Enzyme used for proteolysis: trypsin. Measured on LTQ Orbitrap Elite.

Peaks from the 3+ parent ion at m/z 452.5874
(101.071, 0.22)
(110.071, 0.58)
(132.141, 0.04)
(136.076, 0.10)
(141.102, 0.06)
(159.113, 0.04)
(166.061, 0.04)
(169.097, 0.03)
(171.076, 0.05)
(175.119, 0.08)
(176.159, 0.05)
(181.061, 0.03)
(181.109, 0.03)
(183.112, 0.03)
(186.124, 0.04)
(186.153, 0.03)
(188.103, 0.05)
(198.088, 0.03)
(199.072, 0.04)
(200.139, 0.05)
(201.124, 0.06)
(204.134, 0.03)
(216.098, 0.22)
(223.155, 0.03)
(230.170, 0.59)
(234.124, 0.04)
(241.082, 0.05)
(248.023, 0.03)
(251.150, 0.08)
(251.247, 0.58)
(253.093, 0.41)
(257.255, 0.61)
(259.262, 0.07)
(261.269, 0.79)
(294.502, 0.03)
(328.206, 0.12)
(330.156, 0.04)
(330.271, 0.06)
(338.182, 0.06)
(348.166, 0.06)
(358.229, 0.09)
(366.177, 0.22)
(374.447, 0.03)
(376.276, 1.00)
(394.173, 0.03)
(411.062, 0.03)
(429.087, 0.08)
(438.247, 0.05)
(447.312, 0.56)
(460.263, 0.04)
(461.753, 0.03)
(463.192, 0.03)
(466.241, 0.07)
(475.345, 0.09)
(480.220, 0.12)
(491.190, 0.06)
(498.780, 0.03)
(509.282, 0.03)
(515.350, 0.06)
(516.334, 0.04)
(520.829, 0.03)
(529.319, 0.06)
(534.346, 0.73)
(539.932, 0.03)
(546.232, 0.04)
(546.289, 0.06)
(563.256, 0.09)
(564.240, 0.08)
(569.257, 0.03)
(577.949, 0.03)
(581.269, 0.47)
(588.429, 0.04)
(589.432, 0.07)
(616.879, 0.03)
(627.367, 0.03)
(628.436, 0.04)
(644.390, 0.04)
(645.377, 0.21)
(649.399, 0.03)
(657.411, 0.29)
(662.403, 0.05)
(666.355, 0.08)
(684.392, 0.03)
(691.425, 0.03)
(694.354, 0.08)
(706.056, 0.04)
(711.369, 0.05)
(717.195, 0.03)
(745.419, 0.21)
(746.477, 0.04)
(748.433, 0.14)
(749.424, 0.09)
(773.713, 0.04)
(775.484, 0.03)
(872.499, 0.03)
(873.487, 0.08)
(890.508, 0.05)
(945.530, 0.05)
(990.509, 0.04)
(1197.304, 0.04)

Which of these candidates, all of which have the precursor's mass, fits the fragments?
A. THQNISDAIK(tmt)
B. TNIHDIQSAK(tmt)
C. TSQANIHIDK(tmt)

B fits best. Matched b and y fragment ions: 1 for A, 10 for B and 1 for C.

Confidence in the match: very high
Peak labels: 376.276: y1, 447.312: y2, 534.346: y3, 662.403: y4, 775.484: y5, 890.508: y6, 216.098: b2, 466.241: b4, 581.269: b5, 694.354: b6, 516.334: y3-H2O, 644.390: y4-H2O, 645.377: y4-NH3, 872.499: y6-H2O, 873.487: y6-NH3, 198.088: b2-H2O, 199.072: b2-NH3, 563.256: b5-H2O, 564.240: b5-NH3, 188.103: a2, 438.247: a4, 666.355: a6, 366.177: internal IHD, 480.220: internal NIHD, 101.071: imm Q, 110.071: imm H, 230.170: tag ion